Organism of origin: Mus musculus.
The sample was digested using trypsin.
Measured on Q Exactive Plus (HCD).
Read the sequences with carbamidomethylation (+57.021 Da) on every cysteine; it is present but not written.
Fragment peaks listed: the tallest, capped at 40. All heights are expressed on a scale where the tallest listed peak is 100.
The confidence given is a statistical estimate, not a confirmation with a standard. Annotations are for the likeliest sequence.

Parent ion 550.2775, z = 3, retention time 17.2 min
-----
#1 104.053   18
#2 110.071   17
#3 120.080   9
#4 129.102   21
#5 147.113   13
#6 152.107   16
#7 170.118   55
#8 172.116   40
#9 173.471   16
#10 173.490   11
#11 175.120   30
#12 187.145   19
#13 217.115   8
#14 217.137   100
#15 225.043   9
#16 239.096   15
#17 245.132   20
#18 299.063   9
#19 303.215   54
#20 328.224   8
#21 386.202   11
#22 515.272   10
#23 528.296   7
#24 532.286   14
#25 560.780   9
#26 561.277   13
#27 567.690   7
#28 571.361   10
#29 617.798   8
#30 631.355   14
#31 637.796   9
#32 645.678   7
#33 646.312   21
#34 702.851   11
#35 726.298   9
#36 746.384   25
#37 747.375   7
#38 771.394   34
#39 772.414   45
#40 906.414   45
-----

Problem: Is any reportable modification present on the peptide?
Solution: Yes, the peptide is modified: hydroxyisobutyrylation on K6.

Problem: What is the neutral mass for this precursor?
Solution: The calculation (m/z − 1.00728) × 3 returns 1647.811 Da.

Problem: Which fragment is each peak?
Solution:
175.12 y1 +R
303.22 y2 +K
532.29 y4 +ND
631.36 y5 +V
746.38 y6 +D
906.41 y7 +C
560.78 y8 2+ +K[hydroxyisobutyryl]
617.80 y9 2+ +N
646.31 y10 2+ +G
702.85 y11 2+ +L
245.13 b2 +MI
637.80 y10-NH3 2+
217.14 a2
386.20 GNK[hydroxyisobutyryl] internal
104.05 immonium M

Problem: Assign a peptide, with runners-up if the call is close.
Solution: MILGNK[hydroxyisobutyryl]CDVNDKR (prob. 0.90)

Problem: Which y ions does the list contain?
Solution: y1, y2, y4, y5, y6, y7, y8, y9, y10 and y11.

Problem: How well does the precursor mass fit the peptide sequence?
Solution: The m/z calculates to 550.2764, so the error is +2.1 ppm.

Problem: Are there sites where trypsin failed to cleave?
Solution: The count is 1, after K12.